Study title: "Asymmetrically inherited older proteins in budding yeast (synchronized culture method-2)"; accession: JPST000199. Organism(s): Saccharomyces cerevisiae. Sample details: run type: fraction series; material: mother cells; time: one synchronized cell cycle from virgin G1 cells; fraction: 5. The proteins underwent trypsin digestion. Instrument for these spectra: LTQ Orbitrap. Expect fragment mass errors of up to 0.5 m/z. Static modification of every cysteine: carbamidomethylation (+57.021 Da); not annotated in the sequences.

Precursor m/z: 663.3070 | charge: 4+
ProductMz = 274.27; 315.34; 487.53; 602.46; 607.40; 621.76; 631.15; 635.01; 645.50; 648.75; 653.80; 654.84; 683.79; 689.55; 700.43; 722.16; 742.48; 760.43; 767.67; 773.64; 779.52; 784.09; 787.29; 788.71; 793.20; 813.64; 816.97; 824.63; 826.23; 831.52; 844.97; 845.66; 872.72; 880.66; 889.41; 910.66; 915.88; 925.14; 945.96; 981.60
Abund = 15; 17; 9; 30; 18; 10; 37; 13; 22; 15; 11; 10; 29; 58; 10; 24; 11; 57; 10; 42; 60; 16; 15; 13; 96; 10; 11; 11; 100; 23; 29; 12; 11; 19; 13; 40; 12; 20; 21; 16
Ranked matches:
#1 AKDPHAYISGDIMECMAASDNVVR (confidence 0.90)
Mods: only the fixed ones
Mass error: +0.1 ppm
Share of listed intensity explained: 64%
Species: Saccharomyces cerevisiae
Neutral mass: 2649.199 Da
Order not shown by the fragments: A1-D3, P4-I12, E14-C15, N21-V22
Peak labels: [(274.27, "y2"), (315.34, "b3"), (487.53, "y4"), (602.46, "y5"), (631.15, "b17+++"), (635.01, "b12++"), (689.55, "y6"), (700.43, "b13++"), (742.48, "y7-H2O"), (760.43, "y7"), (779.52, "y21+++"), (793.20, "b22+++"), (826.23, "b23+++"), (831.52, "y8"), (844.97, "b15++"), (910.66, "b16++"), (945.96, "b17++"), (981.60, "b18++")]